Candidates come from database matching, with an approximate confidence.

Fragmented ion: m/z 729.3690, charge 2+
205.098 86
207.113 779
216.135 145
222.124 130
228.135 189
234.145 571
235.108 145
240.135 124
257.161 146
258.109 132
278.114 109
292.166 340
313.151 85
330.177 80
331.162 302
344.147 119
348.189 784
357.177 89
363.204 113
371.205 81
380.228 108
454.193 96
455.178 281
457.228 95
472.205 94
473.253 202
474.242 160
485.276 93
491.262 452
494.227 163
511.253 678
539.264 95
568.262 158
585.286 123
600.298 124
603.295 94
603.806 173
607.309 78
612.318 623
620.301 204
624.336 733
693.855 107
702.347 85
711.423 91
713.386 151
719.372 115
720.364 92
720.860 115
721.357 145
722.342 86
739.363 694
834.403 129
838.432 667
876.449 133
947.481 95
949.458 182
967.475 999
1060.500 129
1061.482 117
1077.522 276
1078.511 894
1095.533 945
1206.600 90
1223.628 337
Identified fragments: y8 (967.475); y9 (1095.533); y9-17 (1078.511); y3 (348.189); a2 (207.113); y5 (624.336); y6 (739.363); y4 (511.253); y7 (838.432); y10(2+) (612.318); y2 (234.145); b4 (491.262); int. YK (292.166); y10 (1223.628); y3-17 (331.162); y9-18 (1077.522); b5 (620.301); b4-18 (473.253); y8-18 (949.458); y10-17(2+) (603.806); y4-17 (494.227); b8(2+) (474.242); int. KQ (257.161); y2-18 (216.135); b2 (235.108); y6-18 (721.357); int. QE (258.109); b7 (834.403); int. EVD (344.147); precursor-17(2+) (720.860); b6 (719.372); b3 (363.204); int. YN (278.114); y11(2+) (693.855); b8 (947.481); int. EVDL (457.228); y9-18(2+) (539.264); int. QEVD (472.205); int. KQEV (485.276); precursor-18(2+) (720.364); int. QEV (357.177); y6-17 (722.342); b6-17 (702.347); y3-18 (330.177); y5-17 (607.309)
Proposed peptide: AYKQEVDLYNSK, 99%
Modifications: none
Chemical formula: C65H100N16O22
Monoisotopic mass: 1456.7198 Da
Error: +2.5 ppm
Matched intensity: 85%
Neutral mass: 1456.723 Da
Stretches of unproven order: S11-K12

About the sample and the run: The specimen is from Galleria mellonella. Conditions of this sample: material: saliva; time: larva; medium: beeswax. The digestion used trypsin. Spectrometer: Q Exactive HF.